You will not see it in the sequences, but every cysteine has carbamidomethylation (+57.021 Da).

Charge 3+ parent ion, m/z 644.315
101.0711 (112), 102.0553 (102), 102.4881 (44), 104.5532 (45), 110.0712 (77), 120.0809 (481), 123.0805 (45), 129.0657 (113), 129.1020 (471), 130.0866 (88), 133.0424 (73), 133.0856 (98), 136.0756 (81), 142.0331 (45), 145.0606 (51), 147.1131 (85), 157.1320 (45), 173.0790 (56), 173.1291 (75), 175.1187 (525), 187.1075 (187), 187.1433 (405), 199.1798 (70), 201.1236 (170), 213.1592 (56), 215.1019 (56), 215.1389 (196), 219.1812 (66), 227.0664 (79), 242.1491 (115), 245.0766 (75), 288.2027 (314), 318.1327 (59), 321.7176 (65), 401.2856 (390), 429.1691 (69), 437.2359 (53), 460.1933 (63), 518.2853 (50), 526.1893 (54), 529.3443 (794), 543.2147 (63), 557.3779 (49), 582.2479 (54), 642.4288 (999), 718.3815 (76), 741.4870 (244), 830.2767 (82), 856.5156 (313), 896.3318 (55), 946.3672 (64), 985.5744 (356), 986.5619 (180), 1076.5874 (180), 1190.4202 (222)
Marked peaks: 175.1187 -> y(1), 288.2027 -> y(2), 401.2856 -> y(3), 529.3443 -> y(4), 642.4288 -> y(5), 321.7176 -> y(5)²⁺, 856.5156 -> y(7), 985.5744 -> y(8), 129.0657 -> b(2), 429.1691 -> b(5), 543.2147 -> b(6), 946.3672 -> b(10), 227.0664 -> b(3)-NH3, 526.1893 -> b(6)-NH3, 830.2767 -> b(9)-NH3, 101.0711 -> a(2), 187.1075 -> internal DV-CO, 213.1592 -> internal VL, 215.1019 -> internal DV, 242.1491 -> internal LQ, 245.0766 -> internal ED, 102.0553 -> E immonium, 133.0424 -> C(cam) immonium
Putative peptide: AGN(deam)GQNSCGVEDVLQLLR
How sure: 90%
Other possibilities: nothing close
PTMs: deamidation on N3
Elemental formula: C78H131N25O30S
Explained intensity: 56%
Backbone bonds with an ion: 10 of 17
Protein: E3 ubiquitin-protein ligase HECTD1 (HECTD1, Q9ULT8)
Residues: 1988-2005
Species: Homo sapiens

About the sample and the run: The specimen is from Homo sapiens. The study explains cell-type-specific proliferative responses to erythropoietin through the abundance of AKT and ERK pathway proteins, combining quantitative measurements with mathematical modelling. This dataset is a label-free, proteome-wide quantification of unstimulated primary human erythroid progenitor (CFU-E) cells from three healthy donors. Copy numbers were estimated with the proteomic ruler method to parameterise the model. Sample details: strain: primary erythroid progenitor (CFU-E) cells; material: whole cell lysate; clinical group: healthy donor; treatment: unstimulated, growth factor deprived; method: label-free LC-MS/MS, Q Exactive. Digest: trypsin. Ion dissociation was performed by HCD.